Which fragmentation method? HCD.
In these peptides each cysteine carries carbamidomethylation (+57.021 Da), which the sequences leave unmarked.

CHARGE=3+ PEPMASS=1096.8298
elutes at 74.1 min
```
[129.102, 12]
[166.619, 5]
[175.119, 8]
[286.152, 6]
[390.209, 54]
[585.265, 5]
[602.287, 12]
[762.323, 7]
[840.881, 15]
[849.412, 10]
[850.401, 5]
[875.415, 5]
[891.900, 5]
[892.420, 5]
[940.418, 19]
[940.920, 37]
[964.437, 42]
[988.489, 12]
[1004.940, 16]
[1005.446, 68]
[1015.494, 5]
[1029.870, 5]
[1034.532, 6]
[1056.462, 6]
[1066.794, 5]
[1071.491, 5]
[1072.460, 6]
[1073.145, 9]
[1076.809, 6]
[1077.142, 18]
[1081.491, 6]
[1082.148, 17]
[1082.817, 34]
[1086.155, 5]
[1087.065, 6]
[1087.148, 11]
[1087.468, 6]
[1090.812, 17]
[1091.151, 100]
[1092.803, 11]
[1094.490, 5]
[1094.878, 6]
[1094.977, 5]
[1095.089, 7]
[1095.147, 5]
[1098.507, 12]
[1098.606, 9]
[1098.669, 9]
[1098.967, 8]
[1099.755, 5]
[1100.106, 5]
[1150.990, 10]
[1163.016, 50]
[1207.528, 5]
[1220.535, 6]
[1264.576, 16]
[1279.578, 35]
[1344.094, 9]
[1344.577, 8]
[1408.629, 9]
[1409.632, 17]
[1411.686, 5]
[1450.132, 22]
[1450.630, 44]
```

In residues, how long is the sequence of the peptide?
It has 27 residues.

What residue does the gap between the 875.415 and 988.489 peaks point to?
Peak-to-peak difference 113.074; matches leucine or isoleucine (L/I), residue mass 113.084.

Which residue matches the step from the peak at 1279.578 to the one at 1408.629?
With a residue mass of 129.043, glutamate (E) matches the gap of 129.051.

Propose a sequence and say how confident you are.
{"RESTVFEDLSDEAERDEYELLCPDNTR": 0.99}

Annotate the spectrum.
  175.119 y_1
  390.209 y_3
  602.287 y_5
  762.323 y_6
  875.415 y_7
  988.489 y_8
  1409.632 y_11
  840.881 y_13++
  940.920 y_15++
  1005.446 y_16++
  1163.016 y_19++
  1220.535 y_20++
  286.152 b_2
  849.412 b_7
  964.437 b_8
  1279.578 b_11
  1408.629 b_12
  940.418 b_16++
  1004.940 b_17++
  1150.990 b_19++
  1207.528 b_20++
  1344.094 b_22++
  1450.132 b_24++
  585.265 y_5-NH3
  1090.812 precursor-H2O+++
  1091.151 precursor-NH3+++
  1450.630 b_24++ M+1

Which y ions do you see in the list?
y1, y3, y5, y6, y7, y8, y11, y13, y15, y16, y19 and y20.

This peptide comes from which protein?
Lactotransferrin (LTF, P02788), residues 229 to 255.